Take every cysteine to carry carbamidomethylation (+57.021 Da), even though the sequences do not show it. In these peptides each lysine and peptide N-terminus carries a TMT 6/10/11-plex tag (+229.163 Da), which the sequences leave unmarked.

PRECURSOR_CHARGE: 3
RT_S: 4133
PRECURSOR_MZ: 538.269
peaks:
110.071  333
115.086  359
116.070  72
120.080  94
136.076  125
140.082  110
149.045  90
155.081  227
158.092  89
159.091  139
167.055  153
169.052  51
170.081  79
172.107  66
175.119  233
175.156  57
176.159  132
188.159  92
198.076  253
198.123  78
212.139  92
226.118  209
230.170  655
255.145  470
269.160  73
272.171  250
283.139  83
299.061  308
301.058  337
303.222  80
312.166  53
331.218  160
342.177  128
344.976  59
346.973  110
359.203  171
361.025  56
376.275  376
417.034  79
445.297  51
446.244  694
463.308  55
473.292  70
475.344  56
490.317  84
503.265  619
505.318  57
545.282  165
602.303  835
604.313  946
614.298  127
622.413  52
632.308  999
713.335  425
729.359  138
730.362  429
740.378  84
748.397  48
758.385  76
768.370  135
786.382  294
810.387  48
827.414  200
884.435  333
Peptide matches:
1. TDGEPGPQGWSPR (99%)
Cleavages seen: 12 of 12
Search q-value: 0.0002
Residues the ladder does not order: none
Annotation:
| m/z | ion |
|---|---|
| 632.31 | b4+ |
| 604.31 | a4+ |
| 602.30 | y5+ |
| 446.24 | b2+ |
| 230.17 | tag ion |
| 503.27 | b3+ |
| 255.15 | y2-NH3+ |
| 730.36 | y6+ |
| 713.34 | y6-NH3+ |
| 884.44 | y8+ |
| 786.38 | b6+ |
| 272.17 | y2+ |
| 175.12 | y1+ |
| 155.08 | int. PG |
| 226.12 | int. PQ |
| 827.41 | y7+ |
| 359.20 | y3+ |
| 545.28 | y4+ |
| 331.22 | b1+ |
| 159.09 | W immonium |
| 729.36 | b5+ |
| 768.37 | b6-H2O+ |
| 342.18 | y3-NH3+ |
| 614.30 | b4-H2O+ |
| 158.09 | y1-NH3+ |
| 283.14 | int. GPQ |
| 303.22 | a1+ |
| 198.12 | int. PQ-CO |
| 758.39 | a6+ |
| 810.39 | y7-NH3+ |

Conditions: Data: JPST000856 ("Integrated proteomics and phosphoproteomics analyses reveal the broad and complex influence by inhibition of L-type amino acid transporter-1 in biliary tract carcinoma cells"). Sample from Homo sapiens. The sample: strain: KKU-100; material: biliary tract cancer cells; extract: whole proteome. Proteolysis: trypsin. Instrument: Q Exactive.